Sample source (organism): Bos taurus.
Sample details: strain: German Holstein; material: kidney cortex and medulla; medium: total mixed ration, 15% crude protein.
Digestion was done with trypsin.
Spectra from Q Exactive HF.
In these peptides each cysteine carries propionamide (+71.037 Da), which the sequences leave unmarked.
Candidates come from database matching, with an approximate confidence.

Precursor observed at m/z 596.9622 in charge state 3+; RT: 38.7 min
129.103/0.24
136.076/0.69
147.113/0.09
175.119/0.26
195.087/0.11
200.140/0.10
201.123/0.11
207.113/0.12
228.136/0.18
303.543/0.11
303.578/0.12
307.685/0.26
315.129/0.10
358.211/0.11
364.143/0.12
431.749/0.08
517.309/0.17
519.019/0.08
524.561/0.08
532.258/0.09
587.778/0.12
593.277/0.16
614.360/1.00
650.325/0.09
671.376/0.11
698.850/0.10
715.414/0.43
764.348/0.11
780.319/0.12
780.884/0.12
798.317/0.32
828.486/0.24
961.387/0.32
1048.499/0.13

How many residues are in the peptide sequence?
It has 16 residues.

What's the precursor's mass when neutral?
Using (m/z − 1.00728) × 3, the mass is 1787.865 Da.

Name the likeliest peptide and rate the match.
GHTACADAYLTPTIQR (99%)

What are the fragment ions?
- 136.076: imm. Y
- 175.119: y1
- 195.087: b2
- 307.685: y5 2+
- 358.211: y6 2+
- 364.143: b7 2+
- 517.309: y4
- 614.360: y5
- 715.414: y6
- 780.319: b8-H2O
- 798.317: b8
- 828.486: y7
- 961.387: b9

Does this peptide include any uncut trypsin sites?
No missed cleavages.

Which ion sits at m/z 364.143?
The peak at m/z 364.143 belongs to b7 2+, i.e. the first 7 residues (GHTACAD), charge 2+.

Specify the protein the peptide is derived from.
5-oxoprolinase (OPLAH, Q75WB5), residues 232 to 247.

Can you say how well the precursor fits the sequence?
Compared with the calculated m/z (596.9614), the error amounts to +1.3 ppm.